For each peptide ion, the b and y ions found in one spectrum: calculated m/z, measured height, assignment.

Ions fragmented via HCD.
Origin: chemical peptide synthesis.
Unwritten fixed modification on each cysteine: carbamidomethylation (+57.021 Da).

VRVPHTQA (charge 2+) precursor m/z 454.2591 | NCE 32
218.114,24 "y2"
256.177,26 "b2"
295.182,89 "b5 2+"
319.161,13 "y3"
345.706,75 "b6 2+"
355.245,29 "b3"
409.735,56 "b7 2+"
452.298,16 "b4"
456.220,9 "y4"
553.273,9 "y5"
589.357,100 "b5"
690.405,21 "b6"
808.442,6 "y7"

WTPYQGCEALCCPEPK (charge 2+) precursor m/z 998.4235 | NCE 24
244.166,6 "y2"
288.134,3 "b2"
470.261,4 "y4"
630.292,4 "y5"
724.802,2 "y12 2+"
790.322,4 "y6"
806.334,2 "y13 2+"
854.860,100 "y14 2+"
903.406,4 "y7"
905.384,6 "y15 2+"
974.443,3 "y8"
1103.486,4 "y9"
1263.517,3 "y10"
1320.538,13 "y11"
1448.597,3 "y12"
1611.660,1 "y13"
1708.713,5 "y14"

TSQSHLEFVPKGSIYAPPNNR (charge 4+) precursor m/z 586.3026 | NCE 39
175.119,9 "y1"
189.087,3 "b2"
250.632,9 "y4 2+"
289.162,4 "y2"
299.159,45 "y5 2+"
403.205,8 "y3"
500.258,100 "y4"
515.254,2 "b9 2+"
541.237,9 "b5"
597.310,77 "y5"
654.321,13 "b6"
656.338,1 "b12 2+"
657.352,2 "y12 2+"
668.347,14 "y6"
699.854,2 "b13 2+"
756.396,1 "b14 2+"
783.363,16 "b7"
831.411,7 "y7"
930.432,21 "b8"
1029.500,27 "b9"
1031.527,5 "y9"
1088.548,3 "y10"
1313.696,1 "y12"

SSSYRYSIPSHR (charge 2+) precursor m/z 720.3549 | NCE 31
175.071,4 "b2"
175.119,100 "y1"
262.103,5 "b3"
312.178,9 "y2"
399.210,3 "y3"
496.263,60 "y4"
508.275,3 "y8 2+"
581.268,18 "b5"
589.807,8 "y9 2+"
609.347,10 "y5"
633.299,13 "b11 2+"
696.379,35 "y6"
831.363,7 "b7"
859.442,42 "y7"
944.447,38 "b8"
1041.500,4 "b9"
1128.532,17 "b10"
1265.591,49 "b11"

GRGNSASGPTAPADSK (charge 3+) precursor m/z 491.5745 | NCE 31
147.113,3 "y1"
234.145,34 "y2"
236.617,2 "b5 2+"
259.134,15 "y5 2+"
272.135,2 "b6 2+"
294.653,2 "y6 2+"
315.651,2 "b7 2+"
344.162,4 "b8 2+"
349.172,8 "y3"
385.194,4 "b4"
392.688,2 "b9 2+"
393.703,43 "y8 2+"
420.209,8 "y4"
422.214,3 "y9 2+"
443.212,2 "b10 2+"
472.226,22 "b5"
517.262,100 "y5"
543.263,36 "b6"
588.299,41 "y6"
630.295,32 "b7"
687.317,61 "b8"
689.346,38 "y7"
786.399,28 "y8"
843.421,10 "y9"
885.417,2 "b10"
930.453,12 "y10"
956.454,3 "b11"

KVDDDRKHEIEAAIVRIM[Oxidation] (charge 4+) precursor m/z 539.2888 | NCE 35
166.053,97 "y1"
228.171,6 "b2"
267.657,3 "y4 2+"
279.137,7 "y2"
324.199,8 "y5 2+"
343.198,5 "b3"
412.883,5 "b10 3+"
435.238,24 "y3"
455.897,8 "b11 3+"
458.225,11 "b4"
479.576,10 "b12 3+"
497.757,2 "b8 2+"
516.299,3 "y9 2+"
534.307,100 "y4"
562.278,12 "b9 2+"
566.310,3 "y14 3+"
573.251,3 "b5"
618.820,8 "b10 2+"
626.006,3 "b16 3+"
647.391,42 "y5"
683.341,11 "b11 2+"
713.398,4 "y12 2+"
718.428,23 "y6"
718.860,22 "b12 2+"
729.353,3 "b6"
754.379,36 "b13 2+"
789.465,15 "y7"
791.448,2 "y13 2+"
810.921,2 "b14 2+"
857.448,6 "b7"
918.508,6 "y8"

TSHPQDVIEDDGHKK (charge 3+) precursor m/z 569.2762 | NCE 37
147.113,9 "y1"
189.087,4 "b2"
235.148,7 "y4 2+"
275.208,18 "y2"
276.132,2 "b5 2+"
292.661,8 "y5 2+"
326.146,44 "b3"
333.646,22 "b6 2+"
350.175,5 "y6 2+"
383.180,5 "b7 2+"
412.267,9 "y3"
414.696,4 "y7 2+"
423.199,2 "b4"
469.288,34 "y4"
471.238,5 "y8 2+"
551.257,9 "b5"
578.286,3 "y10 2+"
584.315,30 "y5"
642.315,1 "y11 2+"
666.284,100 "b6"
690.841,15 "y12 2+"
699.342,44 "y6"
759.371,2 "y13 2+"
765.353,81 "b7"
828.385,70 "y7"
878.437,12 "b8"
941.469,28 "y8"
1040.537,4 "y9"
1155.564,10 "y10"
1283.623,1 "y11"
1294.555,1 "b12"